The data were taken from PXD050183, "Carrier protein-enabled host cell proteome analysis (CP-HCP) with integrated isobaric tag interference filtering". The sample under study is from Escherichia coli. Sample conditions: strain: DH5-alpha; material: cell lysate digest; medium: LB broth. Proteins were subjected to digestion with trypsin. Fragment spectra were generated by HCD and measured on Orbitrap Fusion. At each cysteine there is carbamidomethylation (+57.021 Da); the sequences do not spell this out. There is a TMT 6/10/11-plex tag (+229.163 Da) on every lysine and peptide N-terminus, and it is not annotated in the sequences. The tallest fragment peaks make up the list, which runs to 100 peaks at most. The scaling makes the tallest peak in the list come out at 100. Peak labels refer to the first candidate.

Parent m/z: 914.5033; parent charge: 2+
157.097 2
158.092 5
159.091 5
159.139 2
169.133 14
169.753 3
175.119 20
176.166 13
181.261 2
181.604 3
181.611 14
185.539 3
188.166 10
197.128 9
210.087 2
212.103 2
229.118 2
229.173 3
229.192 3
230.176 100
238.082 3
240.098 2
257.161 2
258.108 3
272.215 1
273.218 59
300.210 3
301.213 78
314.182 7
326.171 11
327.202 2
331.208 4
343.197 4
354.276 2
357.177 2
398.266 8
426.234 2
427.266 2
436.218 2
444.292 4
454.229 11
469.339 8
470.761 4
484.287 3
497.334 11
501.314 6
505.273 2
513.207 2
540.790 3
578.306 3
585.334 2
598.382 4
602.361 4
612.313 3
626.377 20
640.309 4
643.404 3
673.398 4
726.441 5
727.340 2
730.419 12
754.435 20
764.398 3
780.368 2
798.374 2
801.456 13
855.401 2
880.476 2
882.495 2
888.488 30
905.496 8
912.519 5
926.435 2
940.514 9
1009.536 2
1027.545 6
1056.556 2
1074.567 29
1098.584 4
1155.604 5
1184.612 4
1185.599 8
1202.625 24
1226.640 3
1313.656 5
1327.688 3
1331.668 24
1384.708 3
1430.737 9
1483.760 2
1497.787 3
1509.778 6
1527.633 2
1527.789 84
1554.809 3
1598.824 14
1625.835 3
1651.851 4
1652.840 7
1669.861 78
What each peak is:
  175.119 y1+ +R
  331.208 y3+ +GV
  444.292 y4+ +L
  501.314 y5+ +G
  602.361 y6+ +T
  673.398 y7+ +A
  730.419 y8+ +G
  801.456 y9+ +A
  888.488 y10+ +S
  1074.567 y11+ +W
  1202.625 y12+ +Q
  1331.668 y13+ +E
  1430.737 y14+ +V
  1527.789 y15+ +P
  764.398 y15++
  626.377 b4+
  754.435 b5+ +Q
  940.514 b6+ +W
  1027.545 b7+ +S
  1098.584 b8+ +A
  1155.604 b9+ +G
  1226.640 b10+ +A
  1327.688 b11+ +T
  1384.708 b12+ +G
  1497.787 b13+ +L
  1554.809 b14+ +G
  158.092 y1-NH3+
  257.161 y2-NH3+
  314.182 y3-NH3+
  427.266 y4-NH3+
  484.287 y5-NH3+
  585.334 y6-NH3+
  1056.556 y11-H2O+
  1184.612 y12-H2O+
  1185.599 y12-NH3+
  1313.656 y13-H2O+
  1509.778 y15-H2O+
  1009.536 b7-H2O+
  912.519 a6+
  905.496 prec-H2O++
  157.097 int GV
  169.133 int PV-CO
  197.128 int PV
  229.118 int VE
  240.098 int EQ-H2O
  258.108 int EQ
  326.171 int PVE
  327.202 int GLGV
  343.197 int ATGL
  357.177 int VEQ
  454.229 int PVEQ
  640.309 int PVEQW
  727.340 int PVEQWS
  159.091 imm W
Ranking:
1. APVEQWSAGATGLGVR (99%)
Modified residues: only the fixed ones | Bond coverage: 15 of 15 | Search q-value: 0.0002 | Protein match: Peptidase B (pepB, P58473) | Protein positions: 404-419 | Protein's organism: Escherichia coli | Measured neutral mass: 1826.992 Da | Order taken from the database: none